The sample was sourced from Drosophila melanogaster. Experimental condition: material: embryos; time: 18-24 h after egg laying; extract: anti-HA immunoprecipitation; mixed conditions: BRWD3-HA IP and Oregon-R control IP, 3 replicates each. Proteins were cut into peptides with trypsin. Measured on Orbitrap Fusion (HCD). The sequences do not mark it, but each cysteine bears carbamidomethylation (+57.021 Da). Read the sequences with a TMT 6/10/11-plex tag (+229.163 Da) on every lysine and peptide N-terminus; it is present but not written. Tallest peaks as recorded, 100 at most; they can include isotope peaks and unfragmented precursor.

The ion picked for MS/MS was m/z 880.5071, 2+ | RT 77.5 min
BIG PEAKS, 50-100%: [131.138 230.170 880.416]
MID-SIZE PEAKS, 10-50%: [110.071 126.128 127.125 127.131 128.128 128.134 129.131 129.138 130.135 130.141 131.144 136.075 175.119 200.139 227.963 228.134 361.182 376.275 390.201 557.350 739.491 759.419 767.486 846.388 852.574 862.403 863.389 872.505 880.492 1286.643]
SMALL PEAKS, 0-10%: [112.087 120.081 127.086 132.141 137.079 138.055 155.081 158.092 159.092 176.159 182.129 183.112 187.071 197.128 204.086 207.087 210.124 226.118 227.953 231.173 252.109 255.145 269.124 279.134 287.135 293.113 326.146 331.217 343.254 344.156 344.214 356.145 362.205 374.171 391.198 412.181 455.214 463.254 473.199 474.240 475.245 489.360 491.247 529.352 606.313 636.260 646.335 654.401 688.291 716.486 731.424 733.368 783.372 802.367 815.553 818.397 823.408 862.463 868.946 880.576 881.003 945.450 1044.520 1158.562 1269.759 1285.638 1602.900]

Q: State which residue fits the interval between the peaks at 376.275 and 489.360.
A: The match is leucine or isoleucine (L/I): gap 113.085, residue mass 113.084.

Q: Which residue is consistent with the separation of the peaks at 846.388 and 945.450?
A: gap=99.062; residue=valine (V); residue mass=99.068

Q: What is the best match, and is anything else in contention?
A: CTPEEVVNILK - confident

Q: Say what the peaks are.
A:
- reporter ion, 126.128
- reporter ion, 127.125
- reporter ion, 127.131
- reporter ion, 128.128
- reporter ion, 128.134
- reporter ion, 129.131
- reporter ion, 129.138
- reporter ion, 130.135
- reporter ion, 130.141
- reporter ion, 131.138
- reporter ion, 131.144
- reporter ion isotope, 132.141
- tag ion, 230.170
- tag ion isotope, 231.173
- a1, 362.205
- y1, 376.275
- b1, 390.201
- a2, 463.254
- y2, 489.360
- b2, 491.247
- y4, 716.486
- y5, 815.553
- b5, 846.388
- b6, 945.450
- b7, 1044.520
- b8, 1158.562
- y9, 1269.759

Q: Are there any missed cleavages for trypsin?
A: None were missed.

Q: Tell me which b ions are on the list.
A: b1, b2, b5, b6, b7 and b8.